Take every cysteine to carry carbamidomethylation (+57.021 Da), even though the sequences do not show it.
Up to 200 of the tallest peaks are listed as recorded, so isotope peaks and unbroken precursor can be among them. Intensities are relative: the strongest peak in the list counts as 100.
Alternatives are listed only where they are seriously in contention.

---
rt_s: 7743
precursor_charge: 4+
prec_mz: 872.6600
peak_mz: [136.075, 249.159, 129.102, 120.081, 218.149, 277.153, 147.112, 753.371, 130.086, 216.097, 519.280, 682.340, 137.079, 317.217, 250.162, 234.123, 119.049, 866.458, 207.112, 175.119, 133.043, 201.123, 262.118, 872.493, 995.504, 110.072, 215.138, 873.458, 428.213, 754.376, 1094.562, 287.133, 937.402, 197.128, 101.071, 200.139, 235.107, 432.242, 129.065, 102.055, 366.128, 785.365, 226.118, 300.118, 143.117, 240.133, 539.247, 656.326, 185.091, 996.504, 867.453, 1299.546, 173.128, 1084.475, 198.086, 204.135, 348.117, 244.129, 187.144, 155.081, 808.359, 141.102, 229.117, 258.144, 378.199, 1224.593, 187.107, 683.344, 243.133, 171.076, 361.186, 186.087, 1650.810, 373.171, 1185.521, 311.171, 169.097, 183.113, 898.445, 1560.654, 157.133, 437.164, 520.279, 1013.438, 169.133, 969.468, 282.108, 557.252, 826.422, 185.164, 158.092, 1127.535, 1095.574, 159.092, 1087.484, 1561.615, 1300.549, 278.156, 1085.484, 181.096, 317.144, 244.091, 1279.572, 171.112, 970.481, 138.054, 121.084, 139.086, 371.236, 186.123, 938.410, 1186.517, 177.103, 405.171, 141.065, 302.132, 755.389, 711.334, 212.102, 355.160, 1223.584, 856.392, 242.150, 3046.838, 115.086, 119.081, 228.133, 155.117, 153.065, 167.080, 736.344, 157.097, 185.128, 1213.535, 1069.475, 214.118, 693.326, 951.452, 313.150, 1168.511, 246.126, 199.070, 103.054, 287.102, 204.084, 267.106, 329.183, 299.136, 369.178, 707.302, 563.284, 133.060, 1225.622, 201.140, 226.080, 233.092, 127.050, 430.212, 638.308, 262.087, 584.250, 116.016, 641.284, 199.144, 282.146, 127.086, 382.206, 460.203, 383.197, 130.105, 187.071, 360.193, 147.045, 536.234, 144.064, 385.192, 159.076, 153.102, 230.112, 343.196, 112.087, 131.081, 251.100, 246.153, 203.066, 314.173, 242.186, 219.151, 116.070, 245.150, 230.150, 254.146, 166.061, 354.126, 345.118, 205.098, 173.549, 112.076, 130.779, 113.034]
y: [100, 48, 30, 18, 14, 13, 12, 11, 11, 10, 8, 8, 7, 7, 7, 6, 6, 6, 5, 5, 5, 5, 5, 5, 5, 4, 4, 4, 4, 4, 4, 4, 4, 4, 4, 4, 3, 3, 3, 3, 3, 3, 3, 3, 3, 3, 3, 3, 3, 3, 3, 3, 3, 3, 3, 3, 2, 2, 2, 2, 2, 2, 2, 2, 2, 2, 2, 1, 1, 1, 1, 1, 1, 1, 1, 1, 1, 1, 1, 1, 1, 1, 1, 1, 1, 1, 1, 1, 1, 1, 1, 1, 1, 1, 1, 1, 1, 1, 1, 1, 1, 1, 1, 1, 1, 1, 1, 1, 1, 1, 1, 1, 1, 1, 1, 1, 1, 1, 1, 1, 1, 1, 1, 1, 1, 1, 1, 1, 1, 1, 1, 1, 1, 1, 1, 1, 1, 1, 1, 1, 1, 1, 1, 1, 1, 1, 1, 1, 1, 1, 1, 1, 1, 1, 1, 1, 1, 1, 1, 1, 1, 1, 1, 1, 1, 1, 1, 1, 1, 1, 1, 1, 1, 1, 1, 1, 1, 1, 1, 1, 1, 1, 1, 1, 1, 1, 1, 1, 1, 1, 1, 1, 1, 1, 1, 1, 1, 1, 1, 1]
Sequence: YLTNAYSRDEFTNTCPSDKEVEIAYSDVAK with an M+1 precursor (85%); else something else (15%)
Mods: only the fixed ones | Calculated mass: 3485.5933 Da | Bond coverage: 16 of 29 | Protein match: Chloride intracellular channel protein 4 (CLIC4, Q9Y696) | Protein positions: 220-249 | Taxon: Homo sapiens | Neutral mass: 3486.611 Da (M+1 peak) | Residues whose order the peaks leave open: Y1-L2, N4-A5, Y6-R8, D9-E10, F11-C15, P16-E20
Fragment matches: 136.075 = imm. Y | 249.159 = a2 | 129.102 = y1-H2O | 120.081 = imm. F | 218.149 = y2 | 277.153 = b2 | 147.112 = y1 | 753.371 = y7 | 130.086 = y1-NH3 | 216.097 = TN internal | 519.280 = y5 | 682.340 = y6 | 137.079 = imm. Y iso1 | 317.217 = y3 | 250.162 = a2 iso1 | 866.458 = y8 | 207.112 = AY-CO internal | 133.043 = imm. C(cam) | 201.123 = y2-NH3 | 995.504 = y9 | 215.138 = LT internal | 428.213 = PSDK internal | 754.376 = y7 iso1 | 1094.562 = y10 | 287.133 = TNA internal | 197.128 = LT-H2O internal | 200.139 = y2-H2O | 235.107 = AY internal | 432.242 = y4 | 102.055 = imm. E | 366.128 = YSD internal | 300.118 = PSD internal | 143.117 = VA-CO internal | 240.133 = KE-H2O internal | 656.326 = PSDKEV internal | 185.091 = PS internal | 996.504 = y9 iso1 | 198.086 = TN-H2O internal | 348.117 = YSD-H2O internal | 244.129 = DK internal | 187.144 = LT-CO internal | 229.117 = EV internal | 258.144 = KE internal | 378.199 = b3 | 683.344 = y6 iso1 | 243.133 = EI internal | 186.087 = NA internal | 1650.810 = y15 | 373.171 = DKE internal | 311.171 = LTN-H2O internal | 157.133 = IA-CO internal | 437.164 = AYSD internal | 520.279 = y5 iso1 | 969.468 = b8 | 282.108 = PSD-H2O internal | 557.252 = PSDKE internal | 158.092 = NA-CO internal | 1095.574 = y10 iso1 | 278.156 = b2 iso1 | 317.144 = TNT internal | 171.112 = VA internal | 121.084 = imm. F iso1 | 302.132 = SDV internal | 355.160 = DKE-H2O internal | 167.080 = PS-H2O internal | 736.344 = y7-NH3 | 157.097 = PS-CO internal | 185.128 = IA internal | 1213.535 = b10 | 951.452 = b8-H2O | 329.183 = LTN internal | 299.136 = TNT-H2O internal | 563.284 = b5 | 201.140 = y2-H2O iso1 | 233.092 = YS-H2O internal | 460.203 = SDKE internal | 130.105 = y1-H2O iso1 | 360.193 = b3-H2O | 112.087 = imm. R-NH3 | 251.100 = YS internal | 203.066 = SD internal | 219.151 = y2 iso1 | 230.150 = KE-CO internal | 345.118 = CPS internal

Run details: The origin of the sample is Homo sapiens. Experimental condition: strain: HUVEC (primary human umbilical vein endothelial cells); material: endothelial cells; extract: cytoplasmic protein fraction; treatment: untreated control; method: Q Exactive, data-dependent acquisition, label-free. Cleaved with trypsin. Spectra were acquired by HCD fragmentation.